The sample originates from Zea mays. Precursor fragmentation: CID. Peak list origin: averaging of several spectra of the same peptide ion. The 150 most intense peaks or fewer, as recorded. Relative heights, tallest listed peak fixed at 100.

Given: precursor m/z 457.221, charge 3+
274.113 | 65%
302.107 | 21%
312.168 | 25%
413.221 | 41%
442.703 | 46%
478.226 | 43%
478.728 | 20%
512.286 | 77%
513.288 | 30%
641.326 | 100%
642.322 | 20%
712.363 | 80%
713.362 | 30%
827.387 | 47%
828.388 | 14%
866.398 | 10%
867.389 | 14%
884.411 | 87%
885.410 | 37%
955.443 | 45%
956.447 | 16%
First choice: DWLAGDAEVTHR
Conf.: confident
Could also be: none
Share of listed intensity explained: 97% | Bonds covered: 8 of 11
Ions assigned:
mz,ion
274.11,a2+
302.11,b2+
413.22,y3+
442.70,y8++
478.23,y9++
478.73,y9++ iso1
512.29,y4+
513.29,y4+ iso1
641.33,y5+
642.32,y5+ iso1
712.36,y6+
713.36,y6+ iso1
827.39,y7+
828.39,y7+ iso1
866.40,y8-H2O+
867.39,y8-NH3+
884.41,y8+
885.41,y8+ iso1
955.44,y9+
956.45,y9+ iso1